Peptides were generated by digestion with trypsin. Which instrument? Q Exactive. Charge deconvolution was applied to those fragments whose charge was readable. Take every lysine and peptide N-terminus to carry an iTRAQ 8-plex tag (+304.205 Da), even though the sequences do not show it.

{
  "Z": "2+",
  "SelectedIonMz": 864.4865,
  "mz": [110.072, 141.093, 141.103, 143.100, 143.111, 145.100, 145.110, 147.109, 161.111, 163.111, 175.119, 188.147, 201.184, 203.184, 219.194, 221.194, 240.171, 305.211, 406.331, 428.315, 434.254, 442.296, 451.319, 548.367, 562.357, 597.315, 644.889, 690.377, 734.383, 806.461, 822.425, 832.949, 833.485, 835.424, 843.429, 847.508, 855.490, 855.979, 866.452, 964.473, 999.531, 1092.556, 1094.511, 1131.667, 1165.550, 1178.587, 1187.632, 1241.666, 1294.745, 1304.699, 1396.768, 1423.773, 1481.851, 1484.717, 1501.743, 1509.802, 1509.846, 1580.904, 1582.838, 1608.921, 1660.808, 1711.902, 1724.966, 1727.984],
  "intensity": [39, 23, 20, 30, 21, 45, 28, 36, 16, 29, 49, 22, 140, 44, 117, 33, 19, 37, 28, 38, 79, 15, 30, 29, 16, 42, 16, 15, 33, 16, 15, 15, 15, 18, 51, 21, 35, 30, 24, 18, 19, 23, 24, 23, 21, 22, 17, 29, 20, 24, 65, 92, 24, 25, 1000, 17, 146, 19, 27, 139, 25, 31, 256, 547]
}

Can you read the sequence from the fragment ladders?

The neutral mass of the precursor (m/z 864.4865, 2+) is 1726.958 Da.

Take a proton (1.007) as the start and read the b series from the N-terminus:
b1 434.254: +433.247 = E with the terminal +304.21
b2 597.315: +163.061 = Y
b3 734.383: +137.068 = H
b4 835.424: +101.041 = T
b5 964.473: +129.049 = E
b6 1396.768: +432.295 = K(+304.21)
b7 1509.846: +113.078 = L/I
b8 1608.921: +99.075 = V
From: last b ion; to: whole peptide (MH+ - H2O); difference: 101.03 = T

Record: peptide EYHTEKLVT, matched; mass 1726.972 Da, calculated. Telling L from I takes more than these masses.

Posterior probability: 0.99
Matched peaks:
110.07 → imm(H)
305.21 → cleaved tag
434.25 → b1
597.32 → b2
690.38 → b6-NH3++
734.38 → b3
835.42 → b4
855.49 → prec-H2O++
855.98 → prec-NH3++
964.47 → b5
1131.67 → y7
1294.75 → y8
1396.77 → b6
1481.85 → a7
1509.85 → b7
1608.92 → b8
1727.98 → prec